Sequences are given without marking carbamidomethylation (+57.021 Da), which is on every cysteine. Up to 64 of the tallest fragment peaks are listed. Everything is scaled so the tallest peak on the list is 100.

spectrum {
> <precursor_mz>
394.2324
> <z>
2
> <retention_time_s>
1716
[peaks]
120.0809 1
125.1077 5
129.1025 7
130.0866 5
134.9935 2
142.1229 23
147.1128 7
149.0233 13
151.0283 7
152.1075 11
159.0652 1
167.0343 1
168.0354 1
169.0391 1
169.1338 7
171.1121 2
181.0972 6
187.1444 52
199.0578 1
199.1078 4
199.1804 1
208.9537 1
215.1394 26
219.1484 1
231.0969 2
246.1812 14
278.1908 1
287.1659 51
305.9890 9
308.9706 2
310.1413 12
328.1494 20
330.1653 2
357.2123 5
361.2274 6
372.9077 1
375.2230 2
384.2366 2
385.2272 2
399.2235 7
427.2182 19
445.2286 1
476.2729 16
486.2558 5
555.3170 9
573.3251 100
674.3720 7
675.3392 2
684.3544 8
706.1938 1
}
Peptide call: LTPTEVK
Probability correct: 0.70
Other contenders: LTPTQ[Deamidated]VK - 0.20
The fragments do not clearly separate these candidates.
Measured neutral mass: 786.450 Da
Peak labels (top candidate):
m/z 147.1128: y1
m/z 246.1812: y2
m/z 375.2230: y3
m/z 476.2729: y4
m/z 573.3251: y5
m/z 287.1659: y5++
m/z 674.3720: y6
m/z 215.1394: b2
m/z 129.1025: y1-H2O
m/z 130.0866: y1-NH3
m/z 357.2123: y3-H2O
m/z 555.3170: y5-H2O
m/z 187.1444: a2
m/z 385.2272: precursor-H2O++
m/z 171.1121: TP-CO internal
m/z 181.0972: TP-H2O internal
m/z 199.1078: TP internal
m/z 231.0969: TE internal
m/z 310.1413: PTE-H2O internal
m/z 328.1494: PTE internal
m/z 330.1653: TEV internal
m/z 427.2182: PTEV internal

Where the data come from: Taxonomy: Homo sapiens. The fragmentation method was HCD.